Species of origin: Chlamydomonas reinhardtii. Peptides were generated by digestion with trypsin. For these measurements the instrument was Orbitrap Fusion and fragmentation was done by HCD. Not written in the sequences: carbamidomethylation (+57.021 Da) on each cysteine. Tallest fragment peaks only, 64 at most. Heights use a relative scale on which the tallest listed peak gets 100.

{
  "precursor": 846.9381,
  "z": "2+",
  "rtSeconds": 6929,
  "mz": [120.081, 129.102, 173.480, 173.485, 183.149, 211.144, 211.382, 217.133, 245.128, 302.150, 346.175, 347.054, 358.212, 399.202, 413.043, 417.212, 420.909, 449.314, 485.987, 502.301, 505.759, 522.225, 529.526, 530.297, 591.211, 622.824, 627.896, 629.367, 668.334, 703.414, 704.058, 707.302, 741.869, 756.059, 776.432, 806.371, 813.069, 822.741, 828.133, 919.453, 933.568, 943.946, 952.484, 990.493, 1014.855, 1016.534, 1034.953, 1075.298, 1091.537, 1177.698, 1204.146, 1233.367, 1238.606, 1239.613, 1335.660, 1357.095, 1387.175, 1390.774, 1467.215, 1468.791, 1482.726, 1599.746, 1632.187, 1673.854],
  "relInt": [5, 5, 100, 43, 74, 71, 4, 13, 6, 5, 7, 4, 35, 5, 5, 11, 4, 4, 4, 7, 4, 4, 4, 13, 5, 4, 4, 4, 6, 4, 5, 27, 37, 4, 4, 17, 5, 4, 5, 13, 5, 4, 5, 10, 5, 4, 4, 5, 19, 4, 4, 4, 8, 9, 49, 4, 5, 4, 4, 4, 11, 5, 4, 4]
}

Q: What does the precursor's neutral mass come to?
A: Computed: 1691.862 Da. Method: (m/z − 1.00728) × 2.

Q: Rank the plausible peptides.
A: PIFPFTAIVGQDEMK
Estimated probability: 0.99

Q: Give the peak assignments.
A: {"F immonium": 120.081, "y1-18": 129.102, "a2": 183.149, "b2": 211.144, "FP-28 internal": 217.133, "FP internal": 245.128, "PFT internal": 346.175, "b3": 358.212, "PFTA internal": 417.212, "y4": 522.225, "PFTAI internal": 530.297, "PFTAIV internal": 629.367, "y12^2": 668.334, "y6": 707.302, "y13^2": 741.869, "y7": 806.371, "y8": 919.453, "y9": 990.493, "y10": 1091.537, "y11": 1238.606, "y11+i": 1239.613, "y12": 1335.660, "y13": 1482.726}